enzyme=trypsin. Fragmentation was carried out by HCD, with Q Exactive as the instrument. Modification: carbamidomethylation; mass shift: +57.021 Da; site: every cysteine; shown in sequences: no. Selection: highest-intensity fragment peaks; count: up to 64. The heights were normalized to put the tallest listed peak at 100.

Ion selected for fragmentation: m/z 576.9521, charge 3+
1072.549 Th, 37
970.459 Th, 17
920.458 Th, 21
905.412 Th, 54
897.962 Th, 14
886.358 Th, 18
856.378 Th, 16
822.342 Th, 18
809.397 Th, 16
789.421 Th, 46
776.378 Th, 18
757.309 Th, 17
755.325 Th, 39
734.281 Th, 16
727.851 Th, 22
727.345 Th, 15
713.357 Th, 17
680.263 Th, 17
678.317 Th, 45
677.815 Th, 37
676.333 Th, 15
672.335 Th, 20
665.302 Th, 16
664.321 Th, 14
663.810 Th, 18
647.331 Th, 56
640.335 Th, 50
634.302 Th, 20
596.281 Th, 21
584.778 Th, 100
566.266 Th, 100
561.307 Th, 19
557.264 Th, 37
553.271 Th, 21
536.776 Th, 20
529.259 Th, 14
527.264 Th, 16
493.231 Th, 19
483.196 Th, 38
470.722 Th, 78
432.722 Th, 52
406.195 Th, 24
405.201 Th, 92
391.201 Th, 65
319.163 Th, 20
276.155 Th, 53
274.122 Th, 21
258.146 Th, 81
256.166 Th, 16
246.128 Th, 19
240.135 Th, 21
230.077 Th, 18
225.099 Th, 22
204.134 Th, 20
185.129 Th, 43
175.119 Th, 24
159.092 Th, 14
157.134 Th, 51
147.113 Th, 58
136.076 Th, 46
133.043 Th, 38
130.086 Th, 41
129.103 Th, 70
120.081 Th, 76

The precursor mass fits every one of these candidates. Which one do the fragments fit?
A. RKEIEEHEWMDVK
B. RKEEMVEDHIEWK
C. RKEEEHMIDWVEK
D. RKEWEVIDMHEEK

C, sequence RKEEEHMIDWVEK. Count of matched b and y ions: 2 for A, 2 for B, 15 for C and 4 for D.

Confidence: 99%
Matched peaks:
147.113 → y1
276.155 → y2
561.307 → y4
676.333 → y5
789.421 → y6
920.458 → y7
529.259 → y8++
672.335 → b5
809.397 → b6
405.201 → b6++
470.722 → b7++
527.264 → b8++
584.778 → b9++
677.815 → b10++
727.345 → b11++
129.103 → y1-H2O
130.086 → y1-NH3
258.146 → y2-H2O
159.092 → imm. W
678.317 → b10++ isotope
727.851 → b11++ isotope